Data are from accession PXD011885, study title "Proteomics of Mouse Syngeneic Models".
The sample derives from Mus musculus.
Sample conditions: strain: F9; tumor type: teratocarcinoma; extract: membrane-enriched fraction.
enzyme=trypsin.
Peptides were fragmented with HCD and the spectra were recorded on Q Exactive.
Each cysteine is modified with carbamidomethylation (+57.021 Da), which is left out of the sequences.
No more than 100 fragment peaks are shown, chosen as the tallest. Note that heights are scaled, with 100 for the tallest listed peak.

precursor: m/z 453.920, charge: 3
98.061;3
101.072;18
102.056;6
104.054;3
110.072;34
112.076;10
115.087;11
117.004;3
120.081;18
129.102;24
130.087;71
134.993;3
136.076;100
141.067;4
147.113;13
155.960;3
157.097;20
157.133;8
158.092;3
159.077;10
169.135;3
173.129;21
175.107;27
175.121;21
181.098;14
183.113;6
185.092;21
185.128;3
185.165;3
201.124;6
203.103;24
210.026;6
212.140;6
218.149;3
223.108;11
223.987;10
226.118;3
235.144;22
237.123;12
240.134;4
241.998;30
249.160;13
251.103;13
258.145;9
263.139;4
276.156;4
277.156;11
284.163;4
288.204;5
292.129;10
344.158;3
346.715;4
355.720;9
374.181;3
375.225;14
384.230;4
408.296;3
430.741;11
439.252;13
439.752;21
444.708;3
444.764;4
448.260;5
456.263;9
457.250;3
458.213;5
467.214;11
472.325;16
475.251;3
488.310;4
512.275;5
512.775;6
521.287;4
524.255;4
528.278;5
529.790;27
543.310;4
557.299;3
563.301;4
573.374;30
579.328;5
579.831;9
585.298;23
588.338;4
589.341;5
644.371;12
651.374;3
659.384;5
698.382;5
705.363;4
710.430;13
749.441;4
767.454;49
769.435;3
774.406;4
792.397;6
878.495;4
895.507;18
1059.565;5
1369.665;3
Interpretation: TTVYQGHTALLR (secure)
Modifications: none | Chemical formula: C60H98N18O18 | Theoretical neutral mass: 1358.7306 Da | Backbone bonds with an ion: 9 of 11 | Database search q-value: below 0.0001 | Source protein: Inactive tyrosine-protein kinase 7 (Ptk7, Q8BKG3) | Position in protein: 593-604 | Neutral mass: 1358.738 Da | Order taken from the database: A9-L10
Identified fragments: 101.072 (imm Q); 110.072 (imm H); 136.076 (imm Y); 157.133 (int(AL-CO)); 158.092 (y1-NH3+); 173.129 (int(TV-CO)); 175.107 (a2+); 175.121 (y1+); 183.113 (int(TV-H2O)); 185.092 (b2-H2O+); 185.128 (int(AL)); 201.124 (int(TV)); 203.103 (b2+); 235.144 (int(VY-CO)); 263.139 (int(VY)); 284.163 (b3-H2O+); 288.204 (y2+); 292.129 (int(YQ)); 346.715 (y6-H2O++); 355.720 (y6++); 375.225 (y7-H2O++); 384.230 (y7++); 439.252 (y8-H2O++); 439.752 (y8-NH3++); 444.708 (b8++); 448.260 (y8++); 472.325 (y4+); 521.287 (y9-NH3++); 529.790 (y9++); 573.374 (y5+); 579.328 (y10++); 710.430 (y6+); 749.441 (y7-H2O+); 767.454 (y7+); 878.495 (y8-NH3+); 895.507 (y8+)